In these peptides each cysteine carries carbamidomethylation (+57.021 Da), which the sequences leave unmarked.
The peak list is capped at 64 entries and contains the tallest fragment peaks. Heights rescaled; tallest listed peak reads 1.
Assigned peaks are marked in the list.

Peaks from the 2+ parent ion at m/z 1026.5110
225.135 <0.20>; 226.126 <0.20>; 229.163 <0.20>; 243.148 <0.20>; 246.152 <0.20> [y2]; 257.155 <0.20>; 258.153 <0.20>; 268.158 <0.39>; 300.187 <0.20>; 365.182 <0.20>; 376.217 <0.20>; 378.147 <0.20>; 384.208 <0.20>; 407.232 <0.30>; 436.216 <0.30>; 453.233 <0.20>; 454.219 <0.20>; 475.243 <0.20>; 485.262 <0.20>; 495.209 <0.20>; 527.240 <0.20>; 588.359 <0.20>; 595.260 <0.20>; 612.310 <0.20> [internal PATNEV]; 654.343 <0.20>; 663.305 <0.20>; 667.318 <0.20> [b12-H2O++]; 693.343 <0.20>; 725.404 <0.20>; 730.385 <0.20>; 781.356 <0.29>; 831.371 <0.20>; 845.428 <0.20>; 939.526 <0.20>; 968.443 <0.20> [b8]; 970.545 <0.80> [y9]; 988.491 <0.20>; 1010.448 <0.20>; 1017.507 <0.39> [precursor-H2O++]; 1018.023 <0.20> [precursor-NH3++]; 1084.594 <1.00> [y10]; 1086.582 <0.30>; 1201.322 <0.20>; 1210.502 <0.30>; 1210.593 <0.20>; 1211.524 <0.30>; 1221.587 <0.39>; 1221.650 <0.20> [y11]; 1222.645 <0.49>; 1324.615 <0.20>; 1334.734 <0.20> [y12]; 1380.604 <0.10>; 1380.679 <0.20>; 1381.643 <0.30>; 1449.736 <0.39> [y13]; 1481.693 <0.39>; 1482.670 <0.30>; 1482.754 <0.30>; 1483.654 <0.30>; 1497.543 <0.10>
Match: SSEWLDIHNPATNEVIAR 90%
Calculated mass: 2051.0072 Da; Backbone bonds with an ion: 6 of 17; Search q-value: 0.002; From protein: Methylmalonate-semialdehyde/malonate-semialdehyde dehydrogenase [acylating], mitochondrial (LOC110497902, A0A060WPT0)

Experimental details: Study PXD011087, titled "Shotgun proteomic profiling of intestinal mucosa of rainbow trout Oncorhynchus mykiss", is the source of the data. Organism: Oncorhynchus mykiss. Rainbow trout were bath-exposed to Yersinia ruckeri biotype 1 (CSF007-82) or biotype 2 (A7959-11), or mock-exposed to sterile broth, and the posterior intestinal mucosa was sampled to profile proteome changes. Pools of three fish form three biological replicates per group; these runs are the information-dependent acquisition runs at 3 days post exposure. Recorded for this sample: material: posterior intestinal mucosa; treatment: Yersinia ruckeri biotype 2 (A7959-11) bath exposure; time: 3 days post exposure; extract: FASP tryptic digest. Protease used: trypsin. What were the spectra measured on? TripleTOF 5600.